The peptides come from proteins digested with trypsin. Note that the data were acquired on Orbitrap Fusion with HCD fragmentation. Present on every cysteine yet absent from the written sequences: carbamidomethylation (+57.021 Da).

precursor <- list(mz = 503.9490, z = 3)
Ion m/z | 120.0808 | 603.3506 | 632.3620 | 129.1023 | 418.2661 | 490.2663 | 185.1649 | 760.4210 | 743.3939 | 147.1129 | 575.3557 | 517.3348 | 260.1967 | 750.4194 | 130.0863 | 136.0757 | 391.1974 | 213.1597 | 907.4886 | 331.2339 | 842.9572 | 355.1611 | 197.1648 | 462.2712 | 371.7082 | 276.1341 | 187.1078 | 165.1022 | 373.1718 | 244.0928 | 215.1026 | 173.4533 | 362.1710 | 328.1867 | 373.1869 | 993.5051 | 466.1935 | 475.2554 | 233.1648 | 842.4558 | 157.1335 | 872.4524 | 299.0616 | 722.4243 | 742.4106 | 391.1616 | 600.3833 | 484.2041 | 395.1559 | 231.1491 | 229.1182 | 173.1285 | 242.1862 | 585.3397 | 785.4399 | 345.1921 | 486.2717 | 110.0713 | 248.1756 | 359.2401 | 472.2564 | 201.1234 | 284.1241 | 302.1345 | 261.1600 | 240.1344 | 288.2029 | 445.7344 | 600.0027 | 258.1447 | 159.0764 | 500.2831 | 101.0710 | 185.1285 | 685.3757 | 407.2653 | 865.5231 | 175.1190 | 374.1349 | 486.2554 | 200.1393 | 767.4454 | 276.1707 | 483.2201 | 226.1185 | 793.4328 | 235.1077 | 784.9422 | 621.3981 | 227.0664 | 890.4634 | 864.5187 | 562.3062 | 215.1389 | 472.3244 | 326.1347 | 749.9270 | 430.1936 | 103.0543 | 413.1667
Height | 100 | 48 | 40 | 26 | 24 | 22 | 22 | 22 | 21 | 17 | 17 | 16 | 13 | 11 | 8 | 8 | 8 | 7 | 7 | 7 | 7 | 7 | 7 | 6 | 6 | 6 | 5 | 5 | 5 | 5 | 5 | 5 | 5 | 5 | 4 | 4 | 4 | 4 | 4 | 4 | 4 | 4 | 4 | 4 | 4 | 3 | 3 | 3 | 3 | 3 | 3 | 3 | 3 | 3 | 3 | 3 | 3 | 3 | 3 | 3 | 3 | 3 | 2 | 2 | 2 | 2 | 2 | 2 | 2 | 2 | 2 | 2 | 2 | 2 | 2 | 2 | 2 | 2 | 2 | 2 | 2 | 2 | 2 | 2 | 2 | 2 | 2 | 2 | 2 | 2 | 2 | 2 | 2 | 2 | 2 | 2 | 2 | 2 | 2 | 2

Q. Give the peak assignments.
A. 101.0710: imm. Q, 120.0808: imm. F, 129.1023: y1-H2O, 130.0863: y1-NH3, 147.1129: y1, 157.1335: internal AL-CO, 159.0764: internal SA, 185.1285: internal AL, 185.1649: internal VL-CO, 187.1078: internal VS, 201.1234: y4-NH3++, 213.1597: internal VL, 215.1026: internal DV, 233.1648: internal LF-CO, 240.1344: internal VSA-H2O, 242.1862: y2-H2O, 244.0928: internal QD, 248.1756: a2, 258.1447: internal VSA, 260.1967: y2, 261.1600: internal LF, 276.1341: internal FQ, 276.1707: b2, 284.1241: internal DVS-H2O, 302.1345: internal DVS, 328.1867: internal DVL, 331.2339: y3, 362.1710: internal FDV, 371.7082: y7-H2O++, 373.1718: internal DVSA, 373.1869: b3-H2O, 391.1616: internal FQD, 391.1974: b3, 418.2661: y4, 430.1936: internal QDVS, 445.7344: y8-NH3++, 462.2712: a4, 472.2564: b4-H2O, 475.2554: internal FDVL, 490.2663: b4, 517.3348: y5, 575.3557: a5, 585.3397: b5-H2O, 603.3506: b5, 632.3620: y6, 722.4243: a6, 742.4106: y7-H2O, 743.3939: y7-NH3, 750.4194: b6, 760.4210: y7, 890.4634: y8-NH3, 907.4886: y8, 993.5051: b8

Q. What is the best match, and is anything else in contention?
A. KFDVLFQDVSALK (secure, 99%)